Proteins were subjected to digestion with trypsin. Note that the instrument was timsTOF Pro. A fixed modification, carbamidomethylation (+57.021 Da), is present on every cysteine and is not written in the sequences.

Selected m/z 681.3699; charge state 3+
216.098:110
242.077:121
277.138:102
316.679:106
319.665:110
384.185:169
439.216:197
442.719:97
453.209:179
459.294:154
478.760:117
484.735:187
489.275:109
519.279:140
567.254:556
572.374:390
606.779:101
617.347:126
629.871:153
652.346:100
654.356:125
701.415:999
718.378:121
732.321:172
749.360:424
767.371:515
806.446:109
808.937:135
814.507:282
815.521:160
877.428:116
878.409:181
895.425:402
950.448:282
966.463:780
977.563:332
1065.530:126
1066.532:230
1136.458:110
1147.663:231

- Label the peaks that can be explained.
  701.415 → y6
966.463 → b9
567.254 → b5
767.371 → b7
749.360 → b7-H2O
895.425 → b8
572.374 → y5
977.563 → y8
814.507 → y7
1147.663 → y10
439.216 → b8-H2O^2+
878.409 → b8-NH3
453.209 → b4
384.185 → b7^2+
459.294 → y4
519.279 → int YLEI
1065.530 → b10
877.428 → b8-H2O
216.098 → int SQ

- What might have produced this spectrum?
  SHDLNLSQAVYLEIIQAK
Certainty: almost certain, 99%

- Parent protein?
  Octaprenyl diphosphate synthase (CCNA_02198, A0A0H3C986), residues 165 to 182.